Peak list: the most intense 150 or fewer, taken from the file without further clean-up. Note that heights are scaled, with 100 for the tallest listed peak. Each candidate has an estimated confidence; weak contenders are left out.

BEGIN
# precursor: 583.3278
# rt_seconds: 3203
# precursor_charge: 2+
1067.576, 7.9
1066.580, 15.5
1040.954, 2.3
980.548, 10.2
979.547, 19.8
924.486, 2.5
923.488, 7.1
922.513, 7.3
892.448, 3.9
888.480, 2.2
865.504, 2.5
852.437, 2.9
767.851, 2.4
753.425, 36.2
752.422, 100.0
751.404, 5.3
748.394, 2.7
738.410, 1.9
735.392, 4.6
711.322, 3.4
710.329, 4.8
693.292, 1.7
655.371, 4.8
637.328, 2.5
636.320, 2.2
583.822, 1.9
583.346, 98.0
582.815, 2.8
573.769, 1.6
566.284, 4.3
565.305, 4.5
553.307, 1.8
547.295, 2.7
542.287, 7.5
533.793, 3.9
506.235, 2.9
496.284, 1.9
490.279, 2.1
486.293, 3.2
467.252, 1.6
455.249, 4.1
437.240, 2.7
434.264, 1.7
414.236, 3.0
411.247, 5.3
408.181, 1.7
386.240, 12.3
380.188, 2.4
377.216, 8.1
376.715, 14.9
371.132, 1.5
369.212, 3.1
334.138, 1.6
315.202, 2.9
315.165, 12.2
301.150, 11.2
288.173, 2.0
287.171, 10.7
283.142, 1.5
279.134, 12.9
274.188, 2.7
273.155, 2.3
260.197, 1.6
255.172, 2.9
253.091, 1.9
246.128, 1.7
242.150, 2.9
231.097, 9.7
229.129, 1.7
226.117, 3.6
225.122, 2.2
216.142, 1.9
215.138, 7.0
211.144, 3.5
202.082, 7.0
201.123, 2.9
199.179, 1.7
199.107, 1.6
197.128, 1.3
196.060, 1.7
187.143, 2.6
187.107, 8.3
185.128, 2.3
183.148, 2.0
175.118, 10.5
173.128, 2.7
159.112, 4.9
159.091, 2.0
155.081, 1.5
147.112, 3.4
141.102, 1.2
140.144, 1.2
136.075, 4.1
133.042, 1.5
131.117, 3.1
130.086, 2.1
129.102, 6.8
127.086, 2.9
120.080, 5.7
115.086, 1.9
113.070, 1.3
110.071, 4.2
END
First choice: VSGGLPLMHVR
Confidence: firm, 99%
Molecular formula: C51H88N16O13S
Error: -2.3 ppm
Matched intensity: 51%
Cleavages seen: 9 of 10
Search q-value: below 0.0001
Protein match: Intermembrane lipid transfer protein VPS13C (VPS13C, Q709C8)
Observed mass: 1164.641 Da
Residues whose order the peaks leave open: none
Annotation: 110.071 [immonium H], 159.112 [a(2)], 175.118 [y(1)], 183.148 [internal LP-CO], 187.107 [b(2)], 202.082 [internal SGG], 211.144 [internal LP], 226.117 [b(3)-H2O], 273.155 [a(4)], 274.188 [y(2)], 283.142 [b(4)-H2O], 301.150 [b(4)], 315.165 [internal SGGL], 376.715 [y(6) 2+], 377.216 [y(6) 2+ 13C], 386.240 [a(5)], 411.247 [y(3)], 414.236 [b(5)], 490.279 [y(9) 2+], 533.793 [y(10) 2+], 542.287 [y(4)], 655.371 [y(5)], 735.392 [y(6)-NH3], 752.422 [y(6)], 753.425 [y(6) 13C], 865.504 [y(7)], 979.547 [y(9)], 980.548 [y(9) 13C], 1066.580 [y(10)], 1067.576 [y(10) 13C]

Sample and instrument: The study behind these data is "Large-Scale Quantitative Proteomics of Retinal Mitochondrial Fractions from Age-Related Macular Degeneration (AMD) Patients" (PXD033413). This sample is of Homo sapiens origin. Proteolytic enzyme: trypsin. MS/MS acquired on Orbitrap Fusion Lumos.